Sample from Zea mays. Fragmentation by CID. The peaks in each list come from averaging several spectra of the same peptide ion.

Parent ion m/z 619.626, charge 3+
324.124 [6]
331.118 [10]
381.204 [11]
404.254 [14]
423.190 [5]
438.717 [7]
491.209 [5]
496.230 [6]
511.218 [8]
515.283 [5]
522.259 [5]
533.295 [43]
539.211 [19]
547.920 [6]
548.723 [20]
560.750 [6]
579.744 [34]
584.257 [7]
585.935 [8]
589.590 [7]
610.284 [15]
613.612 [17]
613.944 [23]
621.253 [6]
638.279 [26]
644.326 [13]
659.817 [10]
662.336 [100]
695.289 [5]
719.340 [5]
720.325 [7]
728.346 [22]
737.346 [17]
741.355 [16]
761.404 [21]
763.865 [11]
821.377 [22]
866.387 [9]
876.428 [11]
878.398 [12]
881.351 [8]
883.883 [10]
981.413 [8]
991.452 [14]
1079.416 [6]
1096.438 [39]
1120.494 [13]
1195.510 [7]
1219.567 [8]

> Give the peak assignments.
324.124  internal-DAH
331.118  b(3)
381.204  y(6)^2
404.254  y(3)
423.190  internal-DAHV
438.717  y(7)^2
491.209  b(9)^2
496.230  y(8)^2
511.218  a(5)
515.283  y(4)-H2O
533.295  y(4)
539.211  b(5)
547.920  y(14)^3
548.723  b(10)^2
560.750  y(9)^2
585.935  y(15)^3
610.284  y(10)^2
613.612  parent-H2O^3
613.944  parent-NH3^3
621.253  b(6)-NH3
638.279  b(6)
644.326  y(5)-H2O
659.817  y(11)^2
662.336  y(5)
719.340  b(7)-H2O
720.325  b(7)-NH3
728.346  y(12)^2
737.346  b(7)
761.404  y(6)
763.865  y(13)^2
821.377  y(14)^2
866.387  b(8)
876.428  y(7)
878.398  y(15)^2
981.413  b(9)
991.452  y(8)
1079.416  b(10)-NH3
1096.438  b(10)
1120.494  y(9)
1195.510  b(11)
1219.567  y(10)

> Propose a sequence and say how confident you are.
TNDAHVVEDDVEETKR
Assignment confidence: 99%